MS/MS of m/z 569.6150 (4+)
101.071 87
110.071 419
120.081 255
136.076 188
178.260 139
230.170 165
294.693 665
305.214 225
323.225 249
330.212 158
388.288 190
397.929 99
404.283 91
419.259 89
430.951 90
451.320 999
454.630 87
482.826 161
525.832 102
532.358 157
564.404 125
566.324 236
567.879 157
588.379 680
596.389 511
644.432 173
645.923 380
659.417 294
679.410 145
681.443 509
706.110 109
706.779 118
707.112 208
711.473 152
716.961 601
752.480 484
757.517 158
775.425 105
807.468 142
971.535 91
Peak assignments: {"y1 +K[TMTpro]": 451.320, "y2 +H": 588.379, "y2++": 294.693, "y3 +A": 659.417, "y3++": 330.212, "b3++ +[TMTpro]-QK[TMTpro]V": 482.826, "b4++ +V": 532.358, "b5++ +A": 567.879, "b6++ +G": 596.389, "b7++ +V": 645.923, "b8++ +A": 681.443, "b9++ +A": 716.961, "b10++ +A": 752.480, "immonium Q": 101.071, "immonium H": 110.071, "intact tag": 305.214}
Match: [TMTpro]-QK[TMTpro]VVAGVAAALAHK[TMTpro]
Confidence in the match: almost certain
Modified residues: a TMTpro tag on the N-terminus, a TMTpro tag on K2 and a TMTpro tag on K14 | Calculated monoisotopic mass: 2274.4358 Da | Error: -2.1 ppm | Share of listed intensity explained: 65% | Bond coverage: 11 of 13 | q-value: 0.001 | Cleavage: one end was not made by the enzyme

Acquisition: The sample originates from Mus musculus. Conditions of this sample: material: heart. Proteolysis: trypsin. How were the spectra acquired? On Orbitrap Fusion Lumos, using HCD.